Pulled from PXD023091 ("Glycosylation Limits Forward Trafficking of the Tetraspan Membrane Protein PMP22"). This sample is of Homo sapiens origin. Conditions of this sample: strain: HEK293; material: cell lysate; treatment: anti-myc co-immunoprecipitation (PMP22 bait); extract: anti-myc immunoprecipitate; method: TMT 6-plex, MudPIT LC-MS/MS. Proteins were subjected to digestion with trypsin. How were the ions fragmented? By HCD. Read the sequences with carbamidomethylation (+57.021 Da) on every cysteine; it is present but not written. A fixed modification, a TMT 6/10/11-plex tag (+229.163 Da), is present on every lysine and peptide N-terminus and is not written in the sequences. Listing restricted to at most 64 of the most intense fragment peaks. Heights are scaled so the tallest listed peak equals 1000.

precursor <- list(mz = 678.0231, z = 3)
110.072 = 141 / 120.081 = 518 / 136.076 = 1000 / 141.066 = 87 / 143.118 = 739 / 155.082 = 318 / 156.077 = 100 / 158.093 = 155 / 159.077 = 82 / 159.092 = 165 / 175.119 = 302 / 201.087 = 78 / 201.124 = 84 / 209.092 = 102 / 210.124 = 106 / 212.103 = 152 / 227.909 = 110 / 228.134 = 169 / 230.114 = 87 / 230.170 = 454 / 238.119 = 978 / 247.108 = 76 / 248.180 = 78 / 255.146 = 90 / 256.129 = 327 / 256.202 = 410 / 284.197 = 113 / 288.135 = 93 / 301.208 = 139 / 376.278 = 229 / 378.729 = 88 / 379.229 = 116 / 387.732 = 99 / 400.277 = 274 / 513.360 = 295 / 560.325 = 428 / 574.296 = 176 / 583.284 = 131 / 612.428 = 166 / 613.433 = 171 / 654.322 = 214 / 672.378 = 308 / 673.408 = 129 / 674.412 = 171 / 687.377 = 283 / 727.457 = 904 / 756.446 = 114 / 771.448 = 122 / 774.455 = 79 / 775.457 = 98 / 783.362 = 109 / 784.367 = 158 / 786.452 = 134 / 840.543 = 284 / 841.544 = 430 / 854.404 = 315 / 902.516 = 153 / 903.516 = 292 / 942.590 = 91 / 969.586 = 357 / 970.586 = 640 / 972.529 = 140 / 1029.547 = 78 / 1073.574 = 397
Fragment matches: 136.08 is immonium Y, 158.09 is y1-17, 175.12 is y1, 230.17 is whole tag, 560.33 is b3, 583.28 is y5, 654.32 is y6, 673.41 is b4, 756.45 is b5-18, 774.46 is b5, 783.36 is y7, 854.40 is y8, 902.52 is b6
Possible peptides:
- TTQITQYLAEAGYTSR - 0.99
Modifications: only the fixed ones | Error: -0.1 ppm | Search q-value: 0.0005 | Species: Homo sapiens | Measured neutral mass: 2031.047 Da | Order not shown by the fragments: T1-Q3, Y7-L8, G12-S15